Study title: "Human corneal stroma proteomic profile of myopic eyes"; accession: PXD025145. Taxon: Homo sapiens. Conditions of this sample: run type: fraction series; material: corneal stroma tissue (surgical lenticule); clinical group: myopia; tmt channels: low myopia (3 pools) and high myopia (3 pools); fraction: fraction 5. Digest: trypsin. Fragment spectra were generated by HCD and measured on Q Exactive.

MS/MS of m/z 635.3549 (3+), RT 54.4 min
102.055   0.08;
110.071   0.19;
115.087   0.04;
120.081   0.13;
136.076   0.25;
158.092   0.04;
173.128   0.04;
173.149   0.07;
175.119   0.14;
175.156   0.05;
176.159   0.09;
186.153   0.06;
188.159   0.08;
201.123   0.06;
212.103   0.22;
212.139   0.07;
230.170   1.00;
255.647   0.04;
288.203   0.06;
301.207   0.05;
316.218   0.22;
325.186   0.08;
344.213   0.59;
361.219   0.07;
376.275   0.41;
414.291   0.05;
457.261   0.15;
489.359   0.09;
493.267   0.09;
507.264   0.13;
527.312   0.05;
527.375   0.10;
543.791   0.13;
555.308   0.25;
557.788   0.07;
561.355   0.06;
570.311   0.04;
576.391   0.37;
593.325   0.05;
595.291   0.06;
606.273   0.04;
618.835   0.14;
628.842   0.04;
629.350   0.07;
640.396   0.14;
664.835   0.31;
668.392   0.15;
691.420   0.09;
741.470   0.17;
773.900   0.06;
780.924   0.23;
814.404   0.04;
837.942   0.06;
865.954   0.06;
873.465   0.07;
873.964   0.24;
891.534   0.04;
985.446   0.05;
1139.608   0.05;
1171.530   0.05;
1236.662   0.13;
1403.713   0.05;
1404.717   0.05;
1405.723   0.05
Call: (tmt)-NPNLPPETVDSLK(tmt) with a sodium ion in place of a proton (+21.982 Da) (unlocalised)
ID confidence: probable
Protein match: Apolipoprotein D (APOD, P05090); Residues: 152-164
Marked peaks: whole tag at 230.17, a1 at 316.22, internal PNL at 325.19, b1 at 344.21, y1 at 376.28, y2 at 489.36, a3 at 527.31, b3 at 555.31, y8++ at 570.31, y3 at 576.39, y9++ at 618.84, precursor-H2O+++ at 629.35, a4 at 640.40, b4 at 668.39, y4 at 691.42, y12++ at 780.92, y6 at 891.53, y8 at 1139.61, y9 at 1236.66